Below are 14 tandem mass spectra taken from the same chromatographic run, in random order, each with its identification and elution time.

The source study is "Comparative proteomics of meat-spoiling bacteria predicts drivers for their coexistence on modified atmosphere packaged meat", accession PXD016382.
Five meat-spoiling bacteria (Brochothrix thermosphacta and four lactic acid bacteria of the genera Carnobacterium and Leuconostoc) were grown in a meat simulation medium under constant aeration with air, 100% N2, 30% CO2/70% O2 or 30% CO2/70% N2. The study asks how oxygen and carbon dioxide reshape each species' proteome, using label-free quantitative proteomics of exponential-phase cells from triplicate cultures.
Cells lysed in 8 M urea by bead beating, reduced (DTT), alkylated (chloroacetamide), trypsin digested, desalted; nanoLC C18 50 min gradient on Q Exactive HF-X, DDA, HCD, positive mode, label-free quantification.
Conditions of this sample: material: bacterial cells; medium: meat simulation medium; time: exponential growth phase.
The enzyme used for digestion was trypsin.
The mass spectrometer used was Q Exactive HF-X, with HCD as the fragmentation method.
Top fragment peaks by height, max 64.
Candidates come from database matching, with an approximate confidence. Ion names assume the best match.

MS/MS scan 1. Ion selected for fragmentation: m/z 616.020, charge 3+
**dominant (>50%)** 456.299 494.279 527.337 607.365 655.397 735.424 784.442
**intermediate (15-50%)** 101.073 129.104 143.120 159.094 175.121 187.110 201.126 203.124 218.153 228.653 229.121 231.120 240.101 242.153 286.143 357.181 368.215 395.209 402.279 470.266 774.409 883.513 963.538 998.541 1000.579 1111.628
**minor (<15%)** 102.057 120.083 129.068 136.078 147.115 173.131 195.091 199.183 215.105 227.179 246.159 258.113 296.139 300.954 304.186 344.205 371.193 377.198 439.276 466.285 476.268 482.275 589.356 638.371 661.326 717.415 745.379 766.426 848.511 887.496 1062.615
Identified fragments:
ion	m/z
y4	456.299
y7	784.442
y6	655.397
y5	527.337
b5	494.279
b7	735.424
b6	607.365
y9	998.541
b9	963.538
y8	883.513
Q immonium	101.073
y1	175.121
int(ID)	229.121
y4²⁺	228.653
b4	395.209
int(EQ-H2O)	240.101
b7²⁺	368.215
int(DV-CO)	187.110
int(LQ)	242.153
int(QID)	357.181
y10	1111.628
int(LQID)	470.266
int(TV)	201.126
b6-H2O	589.356
y6-NH3	638.371
b3	296.139
b4-H2O	377.198
b2	195.091
b8	848.511
b7-H2O	717.415
b6²⁺	304.186
b5-H2O	476.268
y4-NH3	439.276
int(DV)	215.105
E immonium	102.057
b9²⁺	482.275
y7-H2O	766.426
b10	1062.615
y2	246.159
a5	466.285
int(TV-CO)	173.131
int(EQ)	258.113
Candidate sequences:
#1 GHTVVLQIDVEQAPLAR: 0.99
Probable co-eluting peptide: MVLILAQDEAK [z=2] - y1 147.115, y2 218.153, b2 231.120, b3 344.205, y6 661.326, y7 774.409, y8 887.496, y9 1000.579
RT: 50.1 min

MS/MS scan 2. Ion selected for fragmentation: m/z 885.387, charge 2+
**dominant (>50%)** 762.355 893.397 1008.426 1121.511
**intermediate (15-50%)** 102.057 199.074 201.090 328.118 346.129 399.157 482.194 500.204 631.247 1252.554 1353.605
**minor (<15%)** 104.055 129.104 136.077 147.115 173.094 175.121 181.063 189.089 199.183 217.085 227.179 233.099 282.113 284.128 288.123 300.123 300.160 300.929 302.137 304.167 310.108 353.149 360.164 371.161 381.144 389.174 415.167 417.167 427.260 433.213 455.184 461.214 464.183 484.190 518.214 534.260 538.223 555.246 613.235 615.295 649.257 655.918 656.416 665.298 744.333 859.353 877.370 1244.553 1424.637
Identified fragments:
ion	m/z
y6	762.355
y8	1008.426
y9	1121.511
y7	893.397
y10	1252.554
b5-H2O	500.204
b3-H2O	328.118
y11	1353.605
b6-H2O	631.247
b2-H2O	199.074
b3	346.129
int(EA)	201.090
a1	102.057
b4-H2O	399.157
y2	304.167
y1	175.121
b2	217.085
b5	518.214
int(SEA)	288.123
y12	1424.637
int(EAT-H2O)	284.128
y4	534.260
b4	417.167
b7-H2O	744.333
y3	433.213
int(TM)	233.099
b6	649.257
b8	877.370
int(AT)	173.094
int(TMLD)	461.214
a4	389.174
int(EAT)	302.137
a2	189.089
M immonium	104.055
b8-H2O	859.353
int(MLD)	360.164
y5	665.298
Candidate sequences:
#1 ESEATMLDMPMTEER: 0.99
RT: 50.2 min

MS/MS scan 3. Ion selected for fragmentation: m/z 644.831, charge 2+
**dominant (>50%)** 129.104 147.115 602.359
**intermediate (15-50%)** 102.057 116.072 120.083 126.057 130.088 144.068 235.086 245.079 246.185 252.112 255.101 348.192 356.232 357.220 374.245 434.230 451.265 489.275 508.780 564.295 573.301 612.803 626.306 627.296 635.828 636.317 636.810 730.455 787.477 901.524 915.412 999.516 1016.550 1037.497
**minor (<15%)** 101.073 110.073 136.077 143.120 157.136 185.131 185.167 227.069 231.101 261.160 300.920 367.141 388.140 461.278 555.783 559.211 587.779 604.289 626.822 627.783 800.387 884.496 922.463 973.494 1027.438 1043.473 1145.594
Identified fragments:
ion	m/z
y1	147.115
y1-H2O	129.104
y5	602.359
prec-NH3²⁺	636.317
b2-H2O	255.101
y7	787.477
y1-NH3	130.088
y10²⁺	573.301
E immonium	102.057
y8²⁺	451.265
prec-H2O²⁺	635.828
y2	246.185
y4	489.275
b1	144.068
y9²⁺	508.780
y3	374.245
b8	915.412
y9	1016.550
int(ED)	245.079
y8	901.524
y9-NH3	999.516
y10-H2O²⁺	564.295
y3-H2O	356.232
a1	116.072
y6	730.455
y3-NH3	357.220
b3	388.140
Q immonium	101.073
b9	1043.473
int(ED-H2O)	227.069
y10	1145.594
b7	800.387
b5	559.211
y8-NH3	884.496
Candidate sequences:
#1 [+42.0106]-TEDNGKLDQVK: 0.99
RT: 30.6 min

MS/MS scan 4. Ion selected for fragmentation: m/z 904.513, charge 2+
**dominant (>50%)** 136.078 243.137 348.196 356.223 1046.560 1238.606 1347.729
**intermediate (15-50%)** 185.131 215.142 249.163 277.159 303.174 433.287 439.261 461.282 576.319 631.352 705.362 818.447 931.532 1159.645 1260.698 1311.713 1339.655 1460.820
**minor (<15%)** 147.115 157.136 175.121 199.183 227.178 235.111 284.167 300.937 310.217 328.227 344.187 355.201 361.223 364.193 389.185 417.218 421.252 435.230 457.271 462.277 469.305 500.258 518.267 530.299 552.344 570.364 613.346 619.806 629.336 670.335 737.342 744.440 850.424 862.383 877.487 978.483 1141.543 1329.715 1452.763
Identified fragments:
ion	m/z
y9	1046.560
b3	348.196
y12	1347.729
Y immonium	136.078
int(LE)	243.137
int(LLE)	356.223
y11	1260.698
y10	1159.645
y6	705.362
y7	818.447
b2	185.131
y8	931.532
y5	576.319
int(TI)	215.142
y13	1460.820
int(YL-CO)	249.163
a4	433.287
b6-H2O	631.352
b4	461.282
int(YL)	277.159
y1	175.121
int(AY)	235.111
int(LL-CO)	199.183
int(LL)	227.178
y3	361.223
y4	462.277
a2	157.136
b12-NH3	1329.715
int(AYLS)	435.230
b5-H2O	530.299
b7-H2O	744.440
int(YLS)	364.193
Candidate sequences:
#1 IAYLSTIDLLENTSVR: 0.90
RT: 60.4 min

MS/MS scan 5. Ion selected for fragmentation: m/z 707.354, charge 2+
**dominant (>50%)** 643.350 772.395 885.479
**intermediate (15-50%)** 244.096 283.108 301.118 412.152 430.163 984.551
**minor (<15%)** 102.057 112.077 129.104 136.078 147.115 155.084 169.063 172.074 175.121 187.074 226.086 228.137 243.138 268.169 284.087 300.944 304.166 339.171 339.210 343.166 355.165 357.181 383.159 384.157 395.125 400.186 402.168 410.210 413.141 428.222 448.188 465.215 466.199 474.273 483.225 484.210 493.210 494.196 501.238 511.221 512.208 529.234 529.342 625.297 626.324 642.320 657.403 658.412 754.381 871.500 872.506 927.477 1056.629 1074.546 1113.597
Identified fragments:
ion	m/z
y7	885.479
y5	643.350
y6	772.395
y8	984.551
b4-H2O	412.152
b3-H2O	283.108
b4	430.163
int(NE)	244.096
b3	301.118
b5-H2O	511.221
y2	304.166
y1	175.121
b5	529.234
b5-NH3	512.208
int(NEV)	343.166
y9	1113.597
y6-H2O	754.381
a5	501.238
b4-NH3	413.141
b2-H2O	169.063
a1	102.057
int(GNEV)	400.186
int(NE-H2O)	226.086
a4	402.168
b2	187.074
b6	642.320
y5-NH3	626.324
int(GN)	172.074
int(IE)	243.138
b6-NH3	625.297
Candidate sequences:
#1 EGNEVIEPLEER: 0.99
RT: 43.3 min

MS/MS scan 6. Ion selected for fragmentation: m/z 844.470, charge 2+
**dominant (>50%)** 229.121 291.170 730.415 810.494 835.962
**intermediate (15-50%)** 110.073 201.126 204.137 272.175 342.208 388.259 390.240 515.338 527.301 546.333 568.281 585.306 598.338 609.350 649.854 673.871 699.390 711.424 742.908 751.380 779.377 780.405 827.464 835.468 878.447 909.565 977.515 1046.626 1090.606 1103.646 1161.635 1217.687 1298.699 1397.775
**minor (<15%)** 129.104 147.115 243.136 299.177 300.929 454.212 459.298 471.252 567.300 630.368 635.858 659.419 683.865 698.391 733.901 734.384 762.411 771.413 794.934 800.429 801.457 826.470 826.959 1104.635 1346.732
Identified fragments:
ion	m/z
y3	291.170
y14²⁺	730.415
prec-NH3²⁺	835.962
b2	229.121
y8	810.494
y5	527.301
prec-H2O²⁺	835.468
b12²⁺	649.854
y7	711.424
y4	390.240
y6	598.338
b8	878.447
y9	909.565
b11	1161.635
b7	779.377
b9	977.515
y11	1103.646
b13	1397.775
y12²⁺	609.350
y12	1217.687
b14²⁺	742.908
b12	1298.699
b10	1090.606
y10	1046.626
H immonium	110.073
b3	342.208
b13²⁺	699.390
y13²⁺	673.871
a7	751.380
y2	204.137
a2	201.126
y15²⁺	794.934
y1-H2O	129.104
b15²⁺	771.413
b4	471.252
y13	1346.732
b15-H2O²⁺	762.411
y1	147.115
int(EL)	243.136
b14-H2O²⁺	733.901
b14-NH3²⁺	734.384
Candidate sequences:
#1 VELENGHVVLAHVSGK: 0.99
RT: 38.3 min

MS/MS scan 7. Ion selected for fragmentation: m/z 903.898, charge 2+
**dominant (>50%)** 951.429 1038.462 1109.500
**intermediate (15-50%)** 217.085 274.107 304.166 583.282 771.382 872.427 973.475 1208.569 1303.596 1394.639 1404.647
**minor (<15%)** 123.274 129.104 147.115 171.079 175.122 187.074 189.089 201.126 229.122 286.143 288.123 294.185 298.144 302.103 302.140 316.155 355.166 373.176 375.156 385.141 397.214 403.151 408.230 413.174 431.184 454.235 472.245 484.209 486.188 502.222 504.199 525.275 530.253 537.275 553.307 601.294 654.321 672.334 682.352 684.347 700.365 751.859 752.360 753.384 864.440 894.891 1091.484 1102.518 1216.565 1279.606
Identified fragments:
ion	m/z
y8	973.475
y11	1303.596
y7	872.427
y6	771.382
b2	217.085
b3	274.107
y12	1404.647
y10	1216.565
b4	403.151
y3	408.230
y9	1102.518
y4	537.275
y5	684.347
y2	294.185
b4-H2O	385.141
y1	147.115
a4	375.156
int(GET)	288.123
b5-H2O	486.188
a2	189.089
y1-H2O	129.104
int(DGE)	302.103
b5	504.199
prec-H2O²⁺	894.891
Candidate sequences:
#1 TDGETSNETTSFENFK: 0.99
RT: 41.9 min

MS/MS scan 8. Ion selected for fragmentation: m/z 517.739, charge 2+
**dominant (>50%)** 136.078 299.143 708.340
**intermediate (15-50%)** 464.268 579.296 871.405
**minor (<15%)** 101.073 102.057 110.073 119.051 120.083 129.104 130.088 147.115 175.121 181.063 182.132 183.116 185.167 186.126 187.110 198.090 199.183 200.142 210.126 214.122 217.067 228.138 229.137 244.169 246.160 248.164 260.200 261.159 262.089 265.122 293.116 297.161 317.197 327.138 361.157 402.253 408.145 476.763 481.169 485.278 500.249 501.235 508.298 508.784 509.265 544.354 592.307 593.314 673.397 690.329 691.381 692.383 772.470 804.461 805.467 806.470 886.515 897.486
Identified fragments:
ion	m/z
Y immonium	136.078
y6	708.340
a2	299.143
y4	464.268
y7	871.405
y5	579.296
y1	175.121
b2	327.138
y3	317.197
y6-H2O	690.329
F immonium	120.083
int(YE-CO)	265.122
y2	246.160
int(YE)	293.116
int(YED)	408.145
E immonium	102.057
Candidate sequences:
#1 YYEDFAAR: 0.99
RT: 37.4 min

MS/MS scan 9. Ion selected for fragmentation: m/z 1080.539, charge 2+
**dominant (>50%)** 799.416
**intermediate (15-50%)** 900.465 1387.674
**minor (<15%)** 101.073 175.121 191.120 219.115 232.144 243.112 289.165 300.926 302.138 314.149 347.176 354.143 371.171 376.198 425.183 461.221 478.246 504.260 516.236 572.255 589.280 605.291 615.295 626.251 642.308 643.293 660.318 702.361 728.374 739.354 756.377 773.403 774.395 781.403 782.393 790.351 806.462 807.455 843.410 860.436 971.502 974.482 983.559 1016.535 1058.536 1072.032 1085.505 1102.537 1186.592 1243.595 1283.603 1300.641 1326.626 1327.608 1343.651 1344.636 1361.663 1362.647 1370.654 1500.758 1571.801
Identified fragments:
ion	m/z
y8	799.416
y14	1387.674
y9	900.465
y11	1058.536
y4	376.198
y15	1500.758
y7	702.361
y10	971.502
b6	660.318
y13	1300.641
y16	1571.801
b6-NH3	643.293
b7-NH3	756.377
b5	589.280
y3	289.165
b7	773.403
y12	1186.592
y5	504.260
b13	1361.663
int(QN)	243.112
b10	1102.537
b13-NH3	1344.636
b5-NH3	572.255
b4	461.221
b13-H2O	1343.651
b3	347.176
y8-NH3	782.393
b8	860.436
Q immonium	101.073
int(NQA)	314.149
y8-H2O	781.403
b10-NH3	1085.505
y1	175.121
b8-NH3	843.410
int(QNQ)	371.171
prec-NH3²⁺	1072.032
y14-NH3	1370.654
y2	232.144
b9	974.482
b12-NH3	1243.595
a2	191.120
y13-NH3	1283.603
b2	219.115
b6-H2O	642.308
Candidate sequences:
#1 AFQNQALSNQSATPPTQSGGR: 0.99
RT: 34.7 min

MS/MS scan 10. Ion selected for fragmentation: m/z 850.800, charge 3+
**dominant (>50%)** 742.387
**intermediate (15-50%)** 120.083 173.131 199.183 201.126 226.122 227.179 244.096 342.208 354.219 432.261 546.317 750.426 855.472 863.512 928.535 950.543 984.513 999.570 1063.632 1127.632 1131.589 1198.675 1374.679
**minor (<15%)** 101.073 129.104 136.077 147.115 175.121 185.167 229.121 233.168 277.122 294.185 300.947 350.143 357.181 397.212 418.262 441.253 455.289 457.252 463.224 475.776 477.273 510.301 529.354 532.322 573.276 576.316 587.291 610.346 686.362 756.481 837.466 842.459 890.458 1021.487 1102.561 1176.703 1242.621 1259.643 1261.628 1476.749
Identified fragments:
ion	m/z
y6	742.387
y8	984.513
int(LID)	342.208
y7	855.472
y9	1131.589
b9	950.543
b10	1063.632
b2	201.126
int(PQK)	354.219
y11	1374.679
F immonium	120.083
a2	173.131
y7-H2O	837.466
b10²⁺	532.322
y1-H2O	129.104
y2	294.185
y1	147.115
Q immonium	101.073
Y immonium	136.077
y3	457.252
int(IDQ)	357.181
y10	1259.643
int(PDAI)	397.212
int(SPQK)	441.253
y10-NH3	1242.621
int(PDAIL)	510.301
b9²⁺	475.776
Candidate sequences:
#1 ISPQKPDAILIDQFELPSTYFK: 0.99
RT: 60.2 min

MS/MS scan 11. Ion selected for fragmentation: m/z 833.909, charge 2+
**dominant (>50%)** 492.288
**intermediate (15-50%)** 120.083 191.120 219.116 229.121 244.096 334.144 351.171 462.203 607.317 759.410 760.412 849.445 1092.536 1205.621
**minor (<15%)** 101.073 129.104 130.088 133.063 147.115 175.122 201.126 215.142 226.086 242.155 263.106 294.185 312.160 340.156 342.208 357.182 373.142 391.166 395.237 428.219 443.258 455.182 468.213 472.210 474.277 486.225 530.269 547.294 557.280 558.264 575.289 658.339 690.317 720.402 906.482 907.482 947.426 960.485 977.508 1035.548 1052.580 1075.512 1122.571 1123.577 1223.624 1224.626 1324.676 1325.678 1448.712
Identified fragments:
ion	m/z
y4	492.288
y9	1092.536
a2	191.120
int(DQ)	244.096
F immonium	120.083
b2	219.116
y5	607.317
y10	1205.621
b3	334.144
y7	849.445
b4	462.203
y6	720.402
y2	294.185
y8	977.508
y8-NH3	960.485
int(DQL)	357.182
b5	575.289
y1	147.115
y4-H2O	474.277
int(FDQ)	391.166
int(FD)	263.106
Q immonium	101.073
a5	547.294
y12	1448.712
y1-NH3	130.088
y1-H2O	129.104
y3	395.237
b6	690.317
b5-NH3	558.264
int(DQE)	373.142
int(QL)	242.155
y11-H2O²⁺	658.339
int(LDQE)	486.225
b8	947.426
int(DQLD)	472.210
y9-NH3	1075.512
b5-H2O	557.280
Candidate sequences:
#1 AFDQLDQEIDPTFK: 0.90
Probable co-eluting peptide: DLITTSQFPGTTLDR [z=2] - y1 175.122, b2 229.121, b3 342.208, b4 443.258, y7 759.410, y8 906.482
RT: 52.7 min

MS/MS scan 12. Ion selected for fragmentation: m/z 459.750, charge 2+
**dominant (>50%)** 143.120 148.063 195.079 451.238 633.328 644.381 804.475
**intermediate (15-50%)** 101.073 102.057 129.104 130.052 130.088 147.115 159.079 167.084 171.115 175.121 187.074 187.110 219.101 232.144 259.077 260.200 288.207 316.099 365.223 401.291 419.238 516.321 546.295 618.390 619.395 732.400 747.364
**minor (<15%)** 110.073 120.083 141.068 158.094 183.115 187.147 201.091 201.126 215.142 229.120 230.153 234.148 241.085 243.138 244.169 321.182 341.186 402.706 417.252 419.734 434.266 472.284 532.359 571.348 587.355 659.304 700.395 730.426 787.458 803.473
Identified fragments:
ion	m/z
prec-NH3²⁺	451.238
y1	148.063
y2	219.101
E immonium	102.057
y1-H2O	130.052
b4	472.284
y2-H2O	201.091
b2	230.153
b5	571.348
b6	700.395
Candidate sequences:
#1 TKIEVEAE: 0.98
RT: 32.0 min

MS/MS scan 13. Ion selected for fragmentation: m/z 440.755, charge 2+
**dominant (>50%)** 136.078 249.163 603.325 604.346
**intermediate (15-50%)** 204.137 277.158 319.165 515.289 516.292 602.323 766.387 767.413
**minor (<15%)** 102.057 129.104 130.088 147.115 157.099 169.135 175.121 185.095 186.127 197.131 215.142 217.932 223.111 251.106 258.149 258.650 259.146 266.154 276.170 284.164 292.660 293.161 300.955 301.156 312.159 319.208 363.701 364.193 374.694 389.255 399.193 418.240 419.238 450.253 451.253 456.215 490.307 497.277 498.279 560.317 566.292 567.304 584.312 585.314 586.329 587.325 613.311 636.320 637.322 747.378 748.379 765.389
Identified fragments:
ion	m/z
Y immonium	136.078
a2	249.163
y5	604.346
y6	767.413
b2	277.158
y4	490.307
y1	175.121
b5-H2O	587.325
int(TL)	215.142
int(TL-H2O)	197.131
y3	389.255
b2-H2O	259.146
y2	276.170
Candidate sequences:
#1 IYNTLTR: 0.99
RT: 32.8 min

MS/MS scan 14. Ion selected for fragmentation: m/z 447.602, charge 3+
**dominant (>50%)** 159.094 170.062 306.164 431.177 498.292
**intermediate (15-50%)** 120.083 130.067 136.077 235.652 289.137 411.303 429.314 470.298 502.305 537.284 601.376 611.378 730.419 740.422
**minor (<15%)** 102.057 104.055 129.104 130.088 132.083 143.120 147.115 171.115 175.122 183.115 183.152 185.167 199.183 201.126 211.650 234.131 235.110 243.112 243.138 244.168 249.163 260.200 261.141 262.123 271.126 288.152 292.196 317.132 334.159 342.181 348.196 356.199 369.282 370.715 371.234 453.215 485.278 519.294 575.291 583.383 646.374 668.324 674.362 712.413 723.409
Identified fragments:
ion	m/z
b4	498.292
y6	730.419
b5	611.378
y5	601.376
y4	502.305
b6	740.422
a4	470.298
E immonium	102.057
y6-H2O	712.413
y1-H2O	129.104
y1	147.115
b2	288.152
y2	260.200
a5	583.383
b2-NH3	271.126
M immonium	104.055
int(VNQ)	342.181
y4-NH3	485.278
y3-NH3	371.234
y1-NH3	130.088
int(NQL)	356.199
b6²⁺	370.715
Candidate sequences:
#1 MRPILEVNQLK: 0.99
RT: 45.0 min